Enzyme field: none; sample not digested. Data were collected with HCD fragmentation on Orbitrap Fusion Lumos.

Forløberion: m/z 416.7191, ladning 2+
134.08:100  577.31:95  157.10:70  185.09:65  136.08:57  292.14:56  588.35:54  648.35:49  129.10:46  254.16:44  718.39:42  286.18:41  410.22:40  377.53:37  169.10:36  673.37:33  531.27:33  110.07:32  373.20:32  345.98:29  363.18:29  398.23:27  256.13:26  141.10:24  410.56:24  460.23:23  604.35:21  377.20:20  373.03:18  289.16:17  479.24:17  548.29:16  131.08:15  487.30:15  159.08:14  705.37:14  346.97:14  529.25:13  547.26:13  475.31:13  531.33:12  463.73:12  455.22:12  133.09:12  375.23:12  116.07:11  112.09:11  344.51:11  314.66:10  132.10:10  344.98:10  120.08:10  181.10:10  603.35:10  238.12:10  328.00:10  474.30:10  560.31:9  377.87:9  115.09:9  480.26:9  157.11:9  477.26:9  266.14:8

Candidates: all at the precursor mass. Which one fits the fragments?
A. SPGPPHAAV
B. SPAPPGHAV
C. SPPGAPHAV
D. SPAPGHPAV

Candidate D. Match counts for b and y ions: 3 for A, 7 for B, 3 for C and 9 for D.

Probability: 99%
Peak identities: 577.31: y6, 157.10: a2, 185.09: b2, 292.14: internal PGH, 648.35: y7, 286.18: y3, 110.07: imm(H), 373.20: y8++, 363.18: internal APGH, 256.13: b3, 460.23: internal PAPGH, 289.16: y6++, 529.25: b6-H2O, 547.26: b6, 238.12: b3-H2O, 480.26: y5